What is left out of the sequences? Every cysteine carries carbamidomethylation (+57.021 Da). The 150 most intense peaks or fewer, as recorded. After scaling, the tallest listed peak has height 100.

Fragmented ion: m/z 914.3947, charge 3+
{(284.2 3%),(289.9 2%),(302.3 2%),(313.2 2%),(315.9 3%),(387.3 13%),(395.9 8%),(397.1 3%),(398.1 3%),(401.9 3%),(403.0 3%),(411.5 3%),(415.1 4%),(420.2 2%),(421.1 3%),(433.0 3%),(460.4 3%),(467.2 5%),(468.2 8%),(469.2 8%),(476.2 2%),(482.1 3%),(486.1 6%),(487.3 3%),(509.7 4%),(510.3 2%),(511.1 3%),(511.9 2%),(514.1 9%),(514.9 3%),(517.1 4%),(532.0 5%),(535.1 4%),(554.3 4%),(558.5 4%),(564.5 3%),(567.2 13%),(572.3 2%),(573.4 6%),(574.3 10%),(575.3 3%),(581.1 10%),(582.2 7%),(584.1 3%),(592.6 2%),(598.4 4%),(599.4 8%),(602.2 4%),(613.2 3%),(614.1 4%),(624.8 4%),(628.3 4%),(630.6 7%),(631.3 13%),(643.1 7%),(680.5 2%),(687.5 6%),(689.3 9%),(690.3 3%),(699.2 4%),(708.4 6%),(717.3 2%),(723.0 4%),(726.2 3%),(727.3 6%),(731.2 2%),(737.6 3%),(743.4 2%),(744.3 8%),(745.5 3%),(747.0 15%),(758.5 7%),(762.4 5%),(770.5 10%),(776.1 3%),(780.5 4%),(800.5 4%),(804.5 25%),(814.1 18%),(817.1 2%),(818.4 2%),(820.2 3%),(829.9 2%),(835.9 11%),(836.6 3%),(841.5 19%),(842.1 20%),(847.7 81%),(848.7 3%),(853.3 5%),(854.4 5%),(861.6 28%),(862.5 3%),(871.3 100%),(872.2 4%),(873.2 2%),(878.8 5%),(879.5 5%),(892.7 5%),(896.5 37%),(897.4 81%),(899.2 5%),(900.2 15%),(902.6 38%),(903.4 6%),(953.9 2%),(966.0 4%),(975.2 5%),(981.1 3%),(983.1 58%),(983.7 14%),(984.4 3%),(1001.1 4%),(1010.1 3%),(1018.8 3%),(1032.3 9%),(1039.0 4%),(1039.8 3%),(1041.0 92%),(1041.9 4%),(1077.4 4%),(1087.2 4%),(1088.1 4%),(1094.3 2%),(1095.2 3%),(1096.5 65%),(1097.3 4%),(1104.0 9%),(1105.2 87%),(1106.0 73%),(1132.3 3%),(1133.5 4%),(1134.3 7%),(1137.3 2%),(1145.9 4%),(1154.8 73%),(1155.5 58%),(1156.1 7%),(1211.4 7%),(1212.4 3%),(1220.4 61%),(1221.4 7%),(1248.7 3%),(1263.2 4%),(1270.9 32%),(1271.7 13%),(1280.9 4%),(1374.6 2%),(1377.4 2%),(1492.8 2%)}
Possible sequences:
#1 AAGAAGGGGGEGGGGGGGAANPAGGDSAVAGDEER, 75%
Observed mass: 2740.162 Da
Annotated peaks:
- 433.0: y3
- 847.7: b25^2+
- 983.7: b28^2+
- 1105.2: y11
- 1106.0: y11 isotope
- 1154.8: b32^2+

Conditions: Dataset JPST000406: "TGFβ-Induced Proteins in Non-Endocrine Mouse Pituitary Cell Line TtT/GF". Source organism: Mus musculus. Conditions of this sample: strain: TtT/GF; material: cultured cells; silac mix: vehicle (light) and TGFβ (heavy); fraction: fraction 17. Digest: trypsin. MS/MS acquired on LTQ Orbitrap. Fragment m/z values are accurate only to about 0.5.